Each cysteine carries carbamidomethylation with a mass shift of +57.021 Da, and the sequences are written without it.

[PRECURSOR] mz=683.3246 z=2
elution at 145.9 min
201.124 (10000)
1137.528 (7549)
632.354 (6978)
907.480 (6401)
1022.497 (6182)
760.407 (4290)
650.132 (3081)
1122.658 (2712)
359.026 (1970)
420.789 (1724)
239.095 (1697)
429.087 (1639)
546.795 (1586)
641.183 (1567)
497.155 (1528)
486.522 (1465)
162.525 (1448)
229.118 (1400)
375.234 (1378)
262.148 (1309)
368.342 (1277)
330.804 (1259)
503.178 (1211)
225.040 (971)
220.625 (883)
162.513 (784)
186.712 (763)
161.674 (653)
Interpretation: DLDDFQAWLSR
Confidence: 0.99
Elemental formula: C61H88N16O20
Precursor error: -1.0 ppm
Bonds covered: 7 of 10
Precursor neutral mass: 1364.635 Da
Residues whose order the peaks leave open: D1-L2, A7-W8, S10-R11
Explained peaks:
a2+	201.124
b2+	229.118
y2+	262.148
y3+	375.234
y5+	632.354
y6+	760.407
y7+	907.480
y8+	1022.497
y9+	1137.528

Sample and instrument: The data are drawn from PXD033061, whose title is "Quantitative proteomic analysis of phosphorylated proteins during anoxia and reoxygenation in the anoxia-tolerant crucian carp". The origin of the sample is Carassius carassius. Sample details: material: brain; extract: phosphopeptides (TiO2 enrichment). Digestion enzyme: trypsin. Spectrometer: Q Exactive.